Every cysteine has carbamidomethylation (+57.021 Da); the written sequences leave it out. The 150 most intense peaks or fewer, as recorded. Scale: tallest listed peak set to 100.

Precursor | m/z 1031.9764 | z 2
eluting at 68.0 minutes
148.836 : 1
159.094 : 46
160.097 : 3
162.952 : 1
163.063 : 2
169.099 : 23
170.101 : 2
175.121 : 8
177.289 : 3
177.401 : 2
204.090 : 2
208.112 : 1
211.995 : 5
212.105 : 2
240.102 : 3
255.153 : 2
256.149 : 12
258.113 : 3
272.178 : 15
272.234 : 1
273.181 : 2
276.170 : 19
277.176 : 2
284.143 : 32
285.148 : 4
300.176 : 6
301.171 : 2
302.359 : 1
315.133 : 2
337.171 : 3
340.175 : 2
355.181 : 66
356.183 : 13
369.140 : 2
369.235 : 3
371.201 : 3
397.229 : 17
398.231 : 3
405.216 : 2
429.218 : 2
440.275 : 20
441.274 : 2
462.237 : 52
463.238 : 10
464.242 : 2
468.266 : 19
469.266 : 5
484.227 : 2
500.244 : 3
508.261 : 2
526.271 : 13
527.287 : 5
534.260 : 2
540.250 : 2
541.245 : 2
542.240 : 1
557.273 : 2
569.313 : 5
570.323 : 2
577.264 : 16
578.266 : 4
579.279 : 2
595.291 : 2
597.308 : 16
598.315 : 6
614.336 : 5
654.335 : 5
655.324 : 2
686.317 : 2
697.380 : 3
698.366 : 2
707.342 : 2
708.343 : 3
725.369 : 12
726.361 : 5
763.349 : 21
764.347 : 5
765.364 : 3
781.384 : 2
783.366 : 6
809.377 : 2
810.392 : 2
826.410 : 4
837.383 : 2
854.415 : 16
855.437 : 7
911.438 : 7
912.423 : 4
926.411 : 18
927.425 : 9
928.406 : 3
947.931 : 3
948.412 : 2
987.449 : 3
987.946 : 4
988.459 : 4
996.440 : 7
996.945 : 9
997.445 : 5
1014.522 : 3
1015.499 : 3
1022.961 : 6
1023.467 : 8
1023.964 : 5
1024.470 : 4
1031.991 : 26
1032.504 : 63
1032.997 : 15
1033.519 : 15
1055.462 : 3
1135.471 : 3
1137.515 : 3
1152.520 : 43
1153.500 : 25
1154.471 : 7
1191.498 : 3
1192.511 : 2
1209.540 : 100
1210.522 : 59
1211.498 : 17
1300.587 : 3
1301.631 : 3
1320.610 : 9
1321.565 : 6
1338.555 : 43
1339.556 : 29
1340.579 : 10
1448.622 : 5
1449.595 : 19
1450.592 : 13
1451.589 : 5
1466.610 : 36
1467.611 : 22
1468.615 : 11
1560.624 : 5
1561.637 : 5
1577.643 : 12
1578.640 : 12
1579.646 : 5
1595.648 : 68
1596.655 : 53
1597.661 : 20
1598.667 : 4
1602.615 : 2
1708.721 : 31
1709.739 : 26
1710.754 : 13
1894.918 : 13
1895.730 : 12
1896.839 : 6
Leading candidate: PWIEQEGPEYWDQETR
Certainty: low
Measured neutral mass: 2061.938 Da
Annotated peaks:
159.094,Imm-W
284.143,b2
276.170,y2
397.229,b3
526.271,b4
256.149,a2
1023.467,p-H2O(2+)+i
175.121,y1
1022.961,p-H2O(2+)
783.366,b6
654.335,b5
1023.964,p-H2O(2+)+2i
285.148,b2+i
1024.470,p-H2O(2+)+3i
398.231,b3+i
369.235,a3
160.097,Imm-W+i
765.364,b6-H2O
405.216,y3
277.176,y2+i
508.261,b4-H2O

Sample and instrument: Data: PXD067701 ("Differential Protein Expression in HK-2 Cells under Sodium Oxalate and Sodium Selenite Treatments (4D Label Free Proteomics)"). Species sampled: Homo sapiens. Recorded for this sample: strain: HK-2; material: cells; treatment: sodium oxalate. Digestion protease: trypsin. Spectra from Q Exactive, fragmentation method HCD.